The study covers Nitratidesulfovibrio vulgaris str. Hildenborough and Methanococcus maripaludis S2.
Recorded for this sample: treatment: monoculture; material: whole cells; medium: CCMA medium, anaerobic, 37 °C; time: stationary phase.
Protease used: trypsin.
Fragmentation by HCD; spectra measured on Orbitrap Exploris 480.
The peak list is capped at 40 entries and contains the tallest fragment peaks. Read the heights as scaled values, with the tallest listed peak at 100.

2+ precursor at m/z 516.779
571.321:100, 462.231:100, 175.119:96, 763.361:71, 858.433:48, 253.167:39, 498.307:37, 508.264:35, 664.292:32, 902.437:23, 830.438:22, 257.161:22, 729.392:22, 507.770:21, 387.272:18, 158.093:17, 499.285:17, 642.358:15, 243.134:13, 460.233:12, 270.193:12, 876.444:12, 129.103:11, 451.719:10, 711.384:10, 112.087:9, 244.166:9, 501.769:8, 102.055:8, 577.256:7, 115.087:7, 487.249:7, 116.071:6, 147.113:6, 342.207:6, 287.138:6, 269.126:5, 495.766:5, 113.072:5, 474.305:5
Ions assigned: {"y1 +R": 175.119, "y4 +ASE": 462.231, "y5 +D": 577.256, "y6 +S": 664.292, "y7 +V": 763.361, "y8(2+) +R": 460.233, "b2 +IR": 270.193, "b5 +VSD": 571.321, "b6 +A": 642.358, "b7 +S": 729.392, "b8 +E": 858.433, "y1-NH3": 158.093, "y2-NH3": 287.138, "y8-NH3": 902.437, "y8-NH3(2+)": 451.719, "b2-NH3": 253.167, "b7-H2O": 711.384, "a8": 830.438, "prec-H2O(2+)": 507.770, "prec-NH3(2+)": 508.264, "imm(E)": 102.055, "imm(R-NH3)": 112.087}
Candidate: IRVSDASER
Match probability: 0.99
Mods: none
Molecular formula: C41H73N15O16
Calculated mass: 1031.5360 Da
Matched intensity: 78%
Bond coverage: 8 of 8
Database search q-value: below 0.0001
Protein: Transcription initiation factor IIB (tfb, Q6M176)
Stretches of unproven order: none